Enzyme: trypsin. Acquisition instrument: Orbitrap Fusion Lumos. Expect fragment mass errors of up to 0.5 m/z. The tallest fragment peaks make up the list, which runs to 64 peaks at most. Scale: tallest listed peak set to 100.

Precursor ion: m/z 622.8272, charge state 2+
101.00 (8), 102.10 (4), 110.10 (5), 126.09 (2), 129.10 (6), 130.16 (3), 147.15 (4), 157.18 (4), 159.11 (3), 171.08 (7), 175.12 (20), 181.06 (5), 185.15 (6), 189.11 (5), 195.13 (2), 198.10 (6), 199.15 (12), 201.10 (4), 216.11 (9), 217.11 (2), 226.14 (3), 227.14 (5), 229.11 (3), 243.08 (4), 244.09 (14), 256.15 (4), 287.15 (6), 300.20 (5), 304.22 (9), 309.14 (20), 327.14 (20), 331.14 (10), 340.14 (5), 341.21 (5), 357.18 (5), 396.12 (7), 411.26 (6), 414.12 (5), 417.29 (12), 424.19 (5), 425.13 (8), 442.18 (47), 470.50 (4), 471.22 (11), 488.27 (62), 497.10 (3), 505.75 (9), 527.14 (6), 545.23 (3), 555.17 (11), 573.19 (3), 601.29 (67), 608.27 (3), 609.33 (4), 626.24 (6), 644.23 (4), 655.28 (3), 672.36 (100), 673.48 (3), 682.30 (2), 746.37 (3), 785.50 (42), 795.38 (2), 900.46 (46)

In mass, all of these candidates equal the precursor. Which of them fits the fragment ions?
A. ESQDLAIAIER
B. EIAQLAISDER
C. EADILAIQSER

Answer: A
Matched ions (b and y): 11 for A, 7 for B and 3 for C.

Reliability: 0.99
Assigned peaks: 175.12 [y1] | 304.22 [y2] | 417.29 [y3] | 488.27 [y4] | 601.29 [y5] | 672.36 [y6] | 785.50 [y7] | 900.46 [y8] | 217.11 [b2] | 573.19 [b5] | 644.23 [b6] | 157.18 [y1-H2O] | 287.15 [y2-NH3] | 471.22 [y4-NH3] | 505.75 [y9-H2O++] | 199.15 [b2-H2O] | 327.14 [b3-H2O] | 442.18 [b4-H2O] | 555.17 [b5-H2O] | 626.24 [b6-H2O] | 189.11 [a2] | 545.23 [a5] | 673.48 [y6 isotope]